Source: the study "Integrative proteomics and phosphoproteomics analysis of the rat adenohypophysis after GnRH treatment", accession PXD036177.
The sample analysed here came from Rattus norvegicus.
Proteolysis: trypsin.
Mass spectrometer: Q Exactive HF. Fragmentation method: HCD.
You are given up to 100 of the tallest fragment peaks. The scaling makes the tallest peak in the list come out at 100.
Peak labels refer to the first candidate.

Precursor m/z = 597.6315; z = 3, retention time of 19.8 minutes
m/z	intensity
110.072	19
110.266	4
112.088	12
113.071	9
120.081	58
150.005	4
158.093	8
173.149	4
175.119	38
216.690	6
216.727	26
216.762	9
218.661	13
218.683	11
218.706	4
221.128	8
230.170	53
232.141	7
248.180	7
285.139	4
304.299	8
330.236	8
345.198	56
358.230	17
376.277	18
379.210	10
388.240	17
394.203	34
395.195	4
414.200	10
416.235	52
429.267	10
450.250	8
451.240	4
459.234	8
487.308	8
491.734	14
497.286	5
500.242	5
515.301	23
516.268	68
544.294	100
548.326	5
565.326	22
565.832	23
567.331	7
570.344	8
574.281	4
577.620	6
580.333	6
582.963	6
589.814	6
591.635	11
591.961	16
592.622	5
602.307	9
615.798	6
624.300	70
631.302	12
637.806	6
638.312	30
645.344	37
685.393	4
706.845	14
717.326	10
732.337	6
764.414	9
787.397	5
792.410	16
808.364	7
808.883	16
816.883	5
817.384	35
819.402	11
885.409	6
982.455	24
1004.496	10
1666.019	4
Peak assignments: 175.119 is y1 +R, 232.141 is y2 +G, 379.210 is y3 +F, 516.268 is y4 +H, 631.302 is y5 +D, 787.397 is y6 +R, 394.203 is y6++, 500.242 is y8++ +PD, 624.300 is y10++ +TF, 717.326 is y12++ +AD, 358.230 is b1 +(tmt)-Q, 429.267 is b2 +A, 544.294 is b3 +D, 645.344 is b4 +T, 792.410 is b5 +F, 1004.496 is b7 +PD, 638.312 is b9++ +RD, 706.845 is b10++ +H, 808.883 is b12++ +FG, 158.093 is y1-NH3, 982.455 is y8-NH3, 491.734 is y8-NH3++, 330.236 is a1, 764.414 is a5, 591.961 is precursor-NH3+++, 110.072 is imm. H, 112.088 is imm. R-NH3, 120.081 is imm. F, 230.170 is whole tag
Proposed sequence: (tmt)-QADTFPDRDHFGR (0.99)
Modified residues: a TMT 6/10/11-plex tag on the N-terminus
Formula: C75[13C]4H116N23[15N]O24
Monoisotopic mass: 1789.8699 Da
Precursor mass error: +1.6 ppm
Cleavages seen: 11 of 12